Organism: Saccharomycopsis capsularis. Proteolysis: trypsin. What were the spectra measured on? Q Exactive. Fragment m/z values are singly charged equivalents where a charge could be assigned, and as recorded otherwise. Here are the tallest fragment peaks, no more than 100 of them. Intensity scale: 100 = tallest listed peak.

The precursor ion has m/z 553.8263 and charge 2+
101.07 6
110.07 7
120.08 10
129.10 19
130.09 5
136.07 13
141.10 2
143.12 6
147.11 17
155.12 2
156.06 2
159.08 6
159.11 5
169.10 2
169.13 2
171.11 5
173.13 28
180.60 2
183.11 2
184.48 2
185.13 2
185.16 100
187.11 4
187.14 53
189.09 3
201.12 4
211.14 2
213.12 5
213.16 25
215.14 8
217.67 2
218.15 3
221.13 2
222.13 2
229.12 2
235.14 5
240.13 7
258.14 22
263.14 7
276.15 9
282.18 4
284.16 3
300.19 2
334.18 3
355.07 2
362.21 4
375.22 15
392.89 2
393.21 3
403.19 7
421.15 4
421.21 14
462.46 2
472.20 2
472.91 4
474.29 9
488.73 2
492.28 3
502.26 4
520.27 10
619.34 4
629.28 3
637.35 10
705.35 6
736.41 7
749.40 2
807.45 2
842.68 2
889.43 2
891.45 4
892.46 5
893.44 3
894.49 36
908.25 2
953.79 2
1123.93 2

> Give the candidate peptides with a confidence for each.
LVSAVYVVEK (0.99)

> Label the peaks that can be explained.
129.10 → y1-H2O
130.09 → y1-NH3
136.07 → Imm-Y
143.12 → AV-CO internal
147.11 → y1
159.08 → SA internal
159.11 → VS-CO internal
171.11 → AV internal
185.16 → a2
187.11 → VS internal
201.12 → VE-CO internal
213.16 → b2
229.12 → VE internal
235.14 → VY-CO internal
258.14 → y2-H2O
263.14 → VY internal
276.15 → y2
282.18 → b3-H2O
300.19 → b3
334.18 → AVY internal
362.21 → VYV internal
375.22 → y3
421.21 → SAVY internal
474.29 → y4
619.34 → y5-H2O
637.35 → y5
807.45 → y7
894.49 → y8

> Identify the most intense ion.
The annotation at m/z 185.16 is a2, which stands for the first 2 residues (LV), charge 1+, minus CO.

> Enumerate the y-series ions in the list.
y1, y2, y3, y4, y5, y7 and y8.

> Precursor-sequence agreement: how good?
Error in ppm: -0.2 (calculated m/z 553.8264).